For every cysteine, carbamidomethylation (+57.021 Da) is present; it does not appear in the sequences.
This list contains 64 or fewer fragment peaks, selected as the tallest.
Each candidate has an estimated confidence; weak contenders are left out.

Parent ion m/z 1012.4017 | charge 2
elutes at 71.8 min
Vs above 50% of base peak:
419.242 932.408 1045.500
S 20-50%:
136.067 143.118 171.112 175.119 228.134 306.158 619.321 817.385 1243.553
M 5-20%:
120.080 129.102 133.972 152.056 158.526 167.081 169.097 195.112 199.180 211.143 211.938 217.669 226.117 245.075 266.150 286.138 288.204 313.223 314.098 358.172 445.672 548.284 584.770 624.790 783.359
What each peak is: 175.12 = y1 +R | 306.16 = y2 +M | 419.24 = y3 +L | 548.28 = y4 +E | 619.32 = y5 +A | 171.11 = b2 +GI | 228.13 = b3 +G | 817.39 = y7-H3PO4 | 932.41 = y8-H3PO4 | 1045.50 = y9-H3PO4 | 143.12 = a2 | 245.08 = int(DE) | 286.14 = int(GLD)
Interpretation: GIGLDES[+79.9663]ELDS[+79.9663]EAELMR
Reliability: 99%
Modifications: phosphorylation on S7 and phosphorylation on S11
Theoretical neutral mass: 2022.7894 Da
Precursor mass error: -0.3 ppm
Bonds covered: 7 of 16
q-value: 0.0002
Protein match: Trimethylguanosine synthase (TGS1, Q96RS0)
Position in protein: 79-95
Residues whose order the peaks leave open: G1-I2, L4-E12

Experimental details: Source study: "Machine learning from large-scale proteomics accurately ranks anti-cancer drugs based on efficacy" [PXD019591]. Sample source (organism): Homo sapiens. Experimental condition: material: cancer cell line. The protease used was trypsin. The measurements were made on Q Exactive Plus.